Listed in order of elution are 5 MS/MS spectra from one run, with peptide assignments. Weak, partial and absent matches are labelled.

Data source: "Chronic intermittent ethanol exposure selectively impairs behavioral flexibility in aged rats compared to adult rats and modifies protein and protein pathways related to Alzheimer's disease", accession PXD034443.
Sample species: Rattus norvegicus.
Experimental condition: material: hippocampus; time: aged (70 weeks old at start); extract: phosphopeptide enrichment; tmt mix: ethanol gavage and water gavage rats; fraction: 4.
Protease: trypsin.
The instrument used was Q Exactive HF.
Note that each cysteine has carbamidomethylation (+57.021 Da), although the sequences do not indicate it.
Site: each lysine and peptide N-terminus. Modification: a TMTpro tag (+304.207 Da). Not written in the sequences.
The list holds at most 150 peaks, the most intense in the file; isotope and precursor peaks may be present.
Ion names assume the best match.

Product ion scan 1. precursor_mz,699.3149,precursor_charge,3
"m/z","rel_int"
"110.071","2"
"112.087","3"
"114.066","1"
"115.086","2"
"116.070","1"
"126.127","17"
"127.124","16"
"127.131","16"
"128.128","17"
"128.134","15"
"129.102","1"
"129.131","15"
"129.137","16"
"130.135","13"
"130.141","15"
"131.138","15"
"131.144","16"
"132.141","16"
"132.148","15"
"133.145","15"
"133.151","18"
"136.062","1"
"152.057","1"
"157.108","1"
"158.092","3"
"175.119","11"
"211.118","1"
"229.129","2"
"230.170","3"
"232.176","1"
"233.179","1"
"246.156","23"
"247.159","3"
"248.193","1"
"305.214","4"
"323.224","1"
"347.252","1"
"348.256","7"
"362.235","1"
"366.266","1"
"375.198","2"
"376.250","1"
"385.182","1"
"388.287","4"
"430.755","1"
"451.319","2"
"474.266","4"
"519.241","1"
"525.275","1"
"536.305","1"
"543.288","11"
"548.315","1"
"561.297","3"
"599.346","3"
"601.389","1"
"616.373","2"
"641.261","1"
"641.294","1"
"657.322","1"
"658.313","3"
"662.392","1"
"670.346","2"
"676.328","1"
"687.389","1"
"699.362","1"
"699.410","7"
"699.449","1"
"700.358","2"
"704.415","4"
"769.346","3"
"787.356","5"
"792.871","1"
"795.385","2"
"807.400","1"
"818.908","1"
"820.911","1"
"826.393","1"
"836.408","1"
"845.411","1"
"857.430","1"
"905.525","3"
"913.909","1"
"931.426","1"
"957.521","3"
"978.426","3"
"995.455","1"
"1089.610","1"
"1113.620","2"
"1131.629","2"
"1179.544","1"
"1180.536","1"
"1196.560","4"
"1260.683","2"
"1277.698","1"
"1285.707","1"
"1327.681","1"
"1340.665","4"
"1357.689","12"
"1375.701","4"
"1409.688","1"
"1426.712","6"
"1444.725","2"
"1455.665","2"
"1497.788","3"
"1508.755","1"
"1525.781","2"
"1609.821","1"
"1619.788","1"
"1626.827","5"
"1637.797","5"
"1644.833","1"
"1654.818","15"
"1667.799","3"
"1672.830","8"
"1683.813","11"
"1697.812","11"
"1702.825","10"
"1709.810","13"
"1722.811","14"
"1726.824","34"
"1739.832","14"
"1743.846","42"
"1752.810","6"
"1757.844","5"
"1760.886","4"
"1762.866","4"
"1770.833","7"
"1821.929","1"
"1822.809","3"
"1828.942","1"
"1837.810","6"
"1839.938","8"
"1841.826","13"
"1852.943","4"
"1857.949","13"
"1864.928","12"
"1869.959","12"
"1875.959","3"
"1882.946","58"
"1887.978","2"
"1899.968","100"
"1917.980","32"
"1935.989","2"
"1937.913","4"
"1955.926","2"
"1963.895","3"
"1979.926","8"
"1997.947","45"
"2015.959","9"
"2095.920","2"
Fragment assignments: 175.119 -> y1 +R, 246.156 -> y2 +A, 375.198 -> y3 +E, 474.266 -> y4 +V, 641.261 -> y5 +S(+79.97), 362.235 -> b1 +G, 548.315 -> b2 +W, 704.415 -> b3 +R, 1455.665 -> b9, 157.108 -> y1-H2O, 158.092 -> y1-NH3, 229.129 -> y2-NH3, 543.288 -> y5-H3PO4, 658.313 -> y6-H3PO4, 787.356 -> y7-H3PO4, 687.389 -> b3-NH3, 957.521 -> b6-H3PO4, 1113.620 -> b7-H3PO4, 1357.689 -> b9-H3PO4, 1752.810 -> b12-H3PO4, 2095.920 -> p, 112.087 -> immonium R-NH3, 305.214 -> intact tag, 126.127 -> reporter ion, 127.124 -> reporter ion, 127.131 -> reporter ion, 128.128 -> reporter ion, 128.134 -> reporter ion, 129.131 -> reporter ion, 129.137 -> reporter ion, 130.135 -> reporter ion, 130.141 -> reporter ion, 131.138 -> reporter ion, 131.144 -> reporter ion, 132.141 -> reporter ion, 132.148 -> reporter ion, 133.145 -> reporter ion, 133.151 -> reporter ion, 247.159 -> y2+i
Candidate: GWRPSS(+79.97)REDS(+79.97)VEAR, probability 50% / GWRPS(+79.97)SREDS(+79.97)VEAR, probability 40%
Protein match: Chromogranin-A (Chga, P10354); Protein positions: 408-421

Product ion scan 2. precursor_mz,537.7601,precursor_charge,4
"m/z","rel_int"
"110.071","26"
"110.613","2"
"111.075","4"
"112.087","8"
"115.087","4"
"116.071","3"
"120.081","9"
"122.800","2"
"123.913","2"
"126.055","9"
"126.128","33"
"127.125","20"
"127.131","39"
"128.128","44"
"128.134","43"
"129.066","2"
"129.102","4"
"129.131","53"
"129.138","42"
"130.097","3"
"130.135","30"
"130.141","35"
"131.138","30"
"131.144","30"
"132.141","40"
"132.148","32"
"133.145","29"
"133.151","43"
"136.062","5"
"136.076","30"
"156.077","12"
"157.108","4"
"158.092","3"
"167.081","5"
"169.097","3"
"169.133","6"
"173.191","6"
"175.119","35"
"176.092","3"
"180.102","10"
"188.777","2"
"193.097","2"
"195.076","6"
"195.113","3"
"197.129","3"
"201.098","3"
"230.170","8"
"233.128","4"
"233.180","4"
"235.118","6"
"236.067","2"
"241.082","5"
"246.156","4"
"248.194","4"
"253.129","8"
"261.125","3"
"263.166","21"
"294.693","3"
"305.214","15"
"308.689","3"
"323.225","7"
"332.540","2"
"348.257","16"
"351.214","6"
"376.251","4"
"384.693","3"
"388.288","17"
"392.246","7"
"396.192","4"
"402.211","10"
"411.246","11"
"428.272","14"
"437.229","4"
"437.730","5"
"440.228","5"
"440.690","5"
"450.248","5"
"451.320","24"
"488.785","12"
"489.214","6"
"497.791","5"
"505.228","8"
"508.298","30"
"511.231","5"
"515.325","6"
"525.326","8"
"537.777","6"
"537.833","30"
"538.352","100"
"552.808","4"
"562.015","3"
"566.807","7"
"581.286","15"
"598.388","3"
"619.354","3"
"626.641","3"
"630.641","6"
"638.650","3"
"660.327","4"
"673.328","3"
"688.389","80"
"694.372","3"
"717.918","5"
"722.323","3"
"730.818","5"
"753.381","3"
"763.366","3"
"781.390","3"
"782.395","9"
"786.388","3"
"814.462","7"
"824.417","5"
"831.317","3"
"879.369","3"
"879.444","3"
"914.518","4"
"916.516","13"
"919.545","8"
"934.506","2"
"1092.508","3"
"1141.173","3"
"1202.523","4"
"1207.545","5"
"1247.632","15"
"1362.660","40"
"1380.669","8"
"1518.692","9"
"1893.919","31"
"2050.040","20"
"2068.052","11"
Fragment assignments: 175.119 -> y1 +R, 428.272 -> y3 +PR, 525.326 -> y4 +P, 263.166 -> y4²⁺, 688.389 -> y5 +Y, 402.211 -> y6²⁺ +D, 376.251 -> b1 +A, 916.516 -> b6, 730.818 -> b10²⁺, 157.108 -> y1-H2O, 158.092 -> y1-NH3, 411.246 -> y3-NH3, 508.298 -> y4-NH3, 786.388 -> y6-NH3, 1518.692 -> y13-H3PO4, 515.325 -> b2-NH3, 392.246 -> b5-H2O²⁺, 450.248 -> b6-NH3²⁺, 566.807 -> b8-H3PO4²⁺, 1247.632 -> b9-H3PO4, 1362.660 -> b10-H3PO4, 763.366 -> b11-H3PO4²⁺, 348.257 -> a1, 169.097 -> int PA, 195.113 -> int PP, 233.128 -> int YP-CO, 261.125 -> int YP, 351.214 -> int PPR, 112.087 -> immonium R-NH3, 120.081 -> immonium F, 136.076 -> immonium Y, 305.214 -> intact tag, 126.128 -> reporter ion, 127.125 -> reporter ion, 127.131 -> reporter ion, 128.128 -> reporter ion, 128.134 -> reporter ion, 129.131 -> reporter ion, 129.138 -> reporter ion, 130.135 -> reporter ion, 130.141 -> reporter ion, 131.138 -> reporter ion, 131.144 -> reporter ion, 132.141 -> reporter ion, 132.148 -> reporter ion, 133.145 -> reporter ion, 133.151 -> reporter ion
Candidate: ARPATDS(+79.97)FDDYPPRR, probability 90% / ARPAT(+79.97)DSFDDYPPRR, probability 10%
Modified residues: phosphorylation on S7; Formula: C84[13C]7H140N25[15N]2O31P; Protein match: Eukaryotic translation initiation factor 4B (Eif4b, Q5RKG9); Protein positions: 201-215

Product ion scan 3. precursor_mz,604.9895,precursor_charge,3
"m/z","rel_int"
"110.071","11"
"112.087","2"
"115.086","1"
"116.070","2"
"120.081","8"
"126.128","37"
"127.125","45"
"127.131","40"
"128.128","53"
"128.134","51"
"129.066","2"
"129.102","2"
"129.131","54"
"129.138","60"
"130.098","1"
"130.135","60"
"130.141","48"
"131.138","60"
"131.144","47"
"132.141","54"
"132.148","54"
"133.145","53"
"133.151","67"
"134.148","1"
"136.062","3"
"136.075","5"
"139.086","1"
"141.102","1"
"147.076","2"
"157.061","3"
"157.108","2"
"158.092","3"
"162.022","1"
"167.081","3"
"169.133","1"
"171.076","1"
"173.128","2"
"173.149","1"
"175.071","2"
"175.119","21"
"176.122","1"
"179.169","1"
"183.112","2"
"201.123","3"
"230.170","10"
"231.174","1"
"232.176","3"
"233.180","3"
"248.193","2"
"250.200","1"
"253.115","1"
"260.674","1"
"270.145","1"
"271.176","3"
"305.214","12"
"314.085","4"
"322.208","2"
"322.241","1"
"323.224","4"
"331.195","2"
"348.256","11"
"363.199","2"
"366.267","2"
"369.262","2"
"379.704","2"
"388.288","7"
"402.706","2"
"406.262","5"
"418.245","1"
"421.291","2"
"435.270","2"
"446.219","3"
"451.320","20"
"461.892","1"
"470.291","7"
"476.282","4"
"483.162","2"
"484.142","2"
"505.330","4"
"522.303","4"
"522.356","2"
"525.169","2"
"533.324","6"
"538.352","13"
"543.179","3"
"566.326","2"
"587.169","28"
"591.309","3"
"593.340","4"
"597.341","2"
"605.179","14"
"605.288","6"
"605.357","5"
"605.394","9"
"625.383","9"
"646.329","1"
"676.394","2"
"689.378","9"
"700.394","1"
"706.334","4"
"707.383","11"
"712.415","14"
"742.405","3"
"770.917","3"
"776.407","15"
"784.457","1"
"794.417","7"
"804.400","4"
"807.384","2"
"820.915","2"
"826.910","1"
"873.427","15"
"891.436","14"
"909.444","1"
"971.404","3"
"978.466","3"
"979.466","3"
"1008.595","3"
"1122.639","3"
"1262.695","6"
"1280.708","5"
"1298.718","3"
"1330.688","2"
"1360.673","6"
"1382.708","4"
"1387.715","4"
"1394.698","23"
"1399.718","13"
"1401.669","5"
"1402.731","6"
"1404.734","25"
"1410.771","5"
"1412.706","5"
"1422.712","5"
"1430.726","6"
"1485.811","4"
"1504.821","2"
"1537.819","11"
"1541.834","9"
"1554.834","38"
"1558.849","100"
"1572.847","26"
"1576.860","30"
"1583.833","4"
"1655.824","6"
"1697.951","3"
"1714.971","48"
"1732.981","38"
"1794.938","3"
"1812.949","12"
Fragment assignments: 175.119 -> y1 +R, 435.270 -> y3 +FL, 522.303 -> y4 +S, 593.340 -> y5 +A, 707.383 -> y6 +N, 369.262 -> b1²⁺ +K, 470.291 -> b3²⁺ +SD, 646.329 -> b6²⁺ +S(+79.97)NA, 157.108 -> y1-H2O, 158.092 -> y1-NH3, 271.176 -> y2-NH3, 418.245 -> y3-NH3, 689.378 -> y6-H2O, 776.407 -> y7-H3PO4, 891.436 -> y8-H3PO4, 971.404 -> y8-H2O, 446.219 -> y8-H3PO4²⁺, 978.466 -> y9-H3PO4, 1008.595 -> b4-H3PO4, 1122.639 -> b5-H3PO4, 597.341 -> b6-H3PO4²⁺, 1280.708 -> b7-H3PO4, 1360.673 -> b7-H2O, 1812.949 -> p, 112.087 -> immonium R-NH3, 120.081 -> immonium F, 305.214 -> intact tag, 126.128 -> reporter ion, 127.125 -> reporter ion, 127.131 -> reporter ion, 128.128 -> reporter ion, 128.134 -> reporter ion, 129.131 -> reporter ion, 129.138 -> reporter ion, 130.135 -> reporter ion, 130.141 -> reporter ion, 131.138 -> reporter ion, 131.144 -> reporter ion, 132.141 -> reporter ion, 132.148 -> reporter ion, 133.145 -> reporter ion, 133.151 -> reporter ion, 134.148 -> reporter ion, 176.122 -> y1+i, 979.466 -> y9-H3PO4+i
Candidate: KSDS(+79.97)NASFLR, probability 99%
Modified residues: phosphorylation on S4; Formula: C63[13C]14H128N17[15N]4O26P; Protein match: Ankyrin 2 (Ank2, A0A0G2KAS9); Protein positions: 43-52

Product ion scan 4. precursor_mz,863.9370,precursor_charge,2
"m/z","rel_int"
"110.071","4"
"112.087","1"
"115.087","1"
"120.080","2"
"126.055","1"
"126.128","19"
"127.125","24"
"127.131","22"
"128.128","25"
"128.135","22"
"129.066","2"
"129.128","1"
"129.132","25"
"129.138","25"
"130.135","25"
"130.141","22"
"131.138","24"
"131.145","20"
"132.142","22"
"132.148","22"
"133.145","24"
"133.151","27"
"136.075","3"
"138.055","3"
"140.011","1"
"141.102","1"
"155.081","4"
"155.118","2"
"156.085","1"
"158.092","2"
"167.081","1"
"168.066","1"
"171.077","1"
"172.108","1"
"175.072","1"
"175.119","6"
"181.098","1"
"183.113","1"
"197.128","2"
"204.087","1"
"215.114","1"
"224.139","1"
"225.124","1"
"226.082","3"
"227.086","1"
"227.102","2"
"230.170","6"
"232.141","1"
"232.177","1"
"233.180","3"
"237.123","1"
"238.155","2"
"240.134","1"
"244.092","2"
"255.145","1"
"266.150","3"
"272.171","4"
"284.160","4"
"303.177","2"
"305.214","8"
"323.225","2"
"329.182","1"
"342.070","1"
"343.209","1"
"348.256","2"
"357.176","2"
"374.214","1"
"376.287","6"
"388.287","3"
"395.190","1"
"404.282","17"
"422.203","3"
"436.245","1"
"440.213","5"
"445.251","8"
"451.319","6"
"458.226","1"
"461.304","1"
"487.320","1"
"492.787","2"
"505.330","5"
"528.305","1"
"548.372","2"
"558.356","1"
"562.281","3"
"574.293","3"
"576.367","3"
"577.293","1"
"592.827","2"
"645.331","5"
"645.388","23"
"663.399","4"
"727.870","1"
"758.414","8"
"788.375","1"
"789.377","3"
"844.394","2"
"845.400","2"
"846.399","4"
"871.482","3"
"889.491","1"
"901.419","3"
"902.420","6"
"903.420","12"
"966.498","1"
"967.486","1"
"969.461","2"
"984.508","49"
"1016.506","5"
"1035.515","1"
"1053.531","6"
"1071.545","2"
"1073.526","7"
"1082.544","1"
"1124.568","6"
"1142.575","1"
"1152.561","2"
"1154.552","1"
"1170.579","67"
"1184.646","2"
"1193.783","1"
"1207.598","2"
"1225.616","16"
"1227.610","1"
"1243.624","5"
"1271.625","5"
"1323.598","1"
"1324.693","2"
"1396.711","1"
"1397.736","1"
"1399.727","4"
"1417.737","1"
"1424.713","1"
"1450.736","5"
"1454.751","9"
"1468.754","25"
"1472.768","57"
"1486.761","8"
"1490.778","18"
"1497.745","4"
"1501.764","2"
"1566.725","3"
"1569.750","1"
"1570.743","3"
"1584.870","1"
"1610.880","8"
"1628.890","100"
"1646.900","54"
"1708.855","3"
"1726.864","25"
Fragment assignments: 175.119 -> y1 +R, 232.141 -> y2 +G, 303.177 -> y3 +A, 374.214 -> y4 +A, 445.251 -> y5 +A, 574.293 -> y6 +E, 645.331 -> y7 +A, 758.414 -> y8 +L, 984.508 -> y10 +PE, 1323.598 -> y13 +TAS(+79.97), 404.282 -> b1 +V, 505.330 -> b2 +T, 576.367 -> b3 +A, 969.461 -> b6 +S(+79.97)PE, 1082.544 -> b7 +L, 158.092 -> y1-NH3, 215.114 -> y2-NH3, 966.498 -> y10-H2O, 967.486 -> y10-NH3, 1053.531 -> y11-H3PO4, 1124.568 -> y12-H3PO4, 1225.616 -> y13-H3PO4, 487.320 -> b2-H2O, 558.356 -> b3-H2O, 645.388 -> b4-H3PO4, 871.482 -> b6-H3PO4, 1184.646 -> b9-H3PO4, 376.287 -> a1, 548.372 -> a3, 1726.864 -> p, 112.087 -> immonium R-NH3, 305.214 -> intact tag, 126.128 -> reporter ion, 127.125 -> reporter ion, 127.131 -> reporter ion, 128.128 -> reporter ion, 128.135 -> reporter ion, 129.128 -> reporter ion, 129.132 -> reporter ion, 129.138 -> reporter ion, 130.135 -> reporter ion, 130.141 -> reporter ion, 131.138 -> reporter ion, 131.145 -> reporter ion, 132.142 -> reporter ion, 132.148 -> reporter ion, 133.145 -> reporter ion, 133.151 -> reporter ion
Candidate: VTAS(+79.97)PELAEAAAGR, probability 99%
Modified residues: phosphorylation on S4; Formula: C64[13C]7H121N18[15N]2O27P

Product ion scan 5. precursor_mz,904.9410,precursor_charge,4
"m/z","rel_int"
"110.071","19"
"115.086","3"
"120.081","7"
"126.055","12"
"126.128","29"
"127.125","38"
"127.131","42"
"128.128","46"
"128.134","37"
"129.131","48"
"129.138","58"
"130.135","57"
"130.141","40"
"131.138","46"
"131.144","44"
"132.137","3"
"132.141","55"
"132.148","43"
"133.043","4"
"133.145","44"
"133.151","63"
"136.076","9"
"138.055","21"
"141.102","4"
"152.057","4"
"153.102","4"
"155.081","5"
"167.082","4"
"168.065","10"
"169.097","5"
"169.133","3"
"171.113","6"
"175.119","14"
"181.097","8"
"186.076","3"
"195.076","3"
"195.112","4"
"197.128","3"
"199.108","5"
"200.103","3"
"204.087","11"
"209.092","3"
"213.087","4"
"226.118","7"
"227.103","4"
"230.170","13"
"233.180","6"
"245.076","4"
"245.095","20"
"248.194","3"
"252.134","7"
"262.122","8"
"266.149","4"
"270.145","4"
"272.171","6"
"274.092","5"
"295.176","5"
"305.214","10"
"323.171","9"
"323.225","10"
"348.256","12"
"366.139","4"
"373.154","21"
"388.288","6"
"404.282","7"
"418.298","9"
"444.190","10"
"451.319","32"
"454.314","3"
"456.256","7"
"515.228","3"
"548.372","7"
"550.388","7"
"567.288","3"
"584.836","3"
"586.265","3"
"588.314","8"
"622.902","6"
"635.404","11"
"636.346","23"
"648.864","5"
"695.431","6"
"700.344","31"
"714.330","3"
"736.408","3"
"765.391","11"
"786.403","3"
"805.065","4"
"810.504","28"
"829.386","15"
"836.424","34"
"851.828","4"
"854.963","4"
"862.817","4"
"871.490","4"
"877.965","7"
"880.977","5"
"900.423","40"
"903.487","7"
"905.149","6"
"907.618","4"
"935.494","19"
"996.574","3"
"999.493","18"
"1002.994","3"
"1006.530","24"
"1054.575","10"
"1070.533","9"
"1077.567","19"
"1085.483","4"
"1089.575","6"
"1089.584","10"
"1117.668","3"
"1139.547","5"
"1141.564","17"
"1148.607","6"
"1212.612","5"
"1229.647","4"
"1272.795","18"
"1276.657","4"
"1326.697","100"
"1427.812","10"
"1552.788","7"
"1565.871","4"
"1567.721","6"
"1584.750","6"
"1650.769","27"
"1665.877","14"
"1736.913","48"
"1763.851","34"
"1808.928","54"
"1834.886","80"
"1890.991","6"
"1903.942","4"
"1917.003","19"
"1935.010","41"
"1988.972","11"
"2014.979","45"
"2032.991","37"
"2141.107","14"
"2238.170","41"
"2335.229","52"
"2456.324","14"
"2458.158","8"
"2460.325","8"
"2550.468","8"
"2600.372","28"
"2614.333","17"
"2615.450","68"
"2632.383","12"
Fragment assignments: 175.119 -> y1 +R, 272.171 -> y2 +P, 456.256 -> y4 +PS, 700.344 -> y6 +PM(+15.99), 829.386 -> y7 +E, 900.423 -> y8 +A, 999.493 -> y9 +V, 1070.533 -> y10 +A, 1141.564 -> y11 +A, 1212.612 -> y12 +A, 1584.750 -> y15 +PM(+15.99)Q, 418.298 -> b1 +L, 1089.584 -> b7, 1650.769 -> b12, 1763.851 -> b13 +L, 1834.886 -> b14 +A, 2032.991 -> b16 +PT, 586.265 -> y5-NH3, 636.346 -> y6-CH4SO, 765.391 -> y7-CH4SO, 836.424 -> y8-CH4SO, 935.494 -> y9-CH4SO, 1006.530 -> y10-CH4SO, 1077.567 -> y11-CH4SO, 1148.607 -> y12-CH4SO, 1276.657 -> y13-CH4SO, 1567.721 -> y15-NH3, 1326.697 -> b10-H3PO4, 1552.788 -> b12-H3PO4, 1665.877 -> b13-H3PO4, 1736.913 -> b14-H3PO4, 1935.010 -> b16-H3PO4, 2014.979 -> b16-H2O, 2458.158 -> b20-H2O, 252.134 -> int APT-H2O, 270.145 -> int APT, 373.154 -> int PM(+15.99)Q, 444.190 -> int PM(+15.99)QA, 515.228 -> int PM(+15.99)QAA, 305.214 -> intact tag, 126.128 -> reporter ion, 127.125 -> reporter ion, 127.131 -> reporter ion, 128.128 -> reporter ion, 128.134 -> reporter ion, 129.131 -> reporter ion, 129.138 -> reporter ion, 130.135 -> reporter ion, 130.141 -> reporter ion, 131.138 -> reporter ion, 131.144 -> reporter ion, 132.137 -> reporter ion, 132.141 -> reporter ion, 132.148 -> reporter ion, 133.145 -> reporter ion, 133.151 -> reporter ion
Candidate: LGAEEERPGT(+79.97)PELAPTPM(+15.99)QAAAVAEPM(+15.99)PSPR, probability 99%
Modified residues: phosphorylation on T10, oxidation on M18 and oxidation on M27; Formula: C145[13C]7H248N39[15N]2O54PS2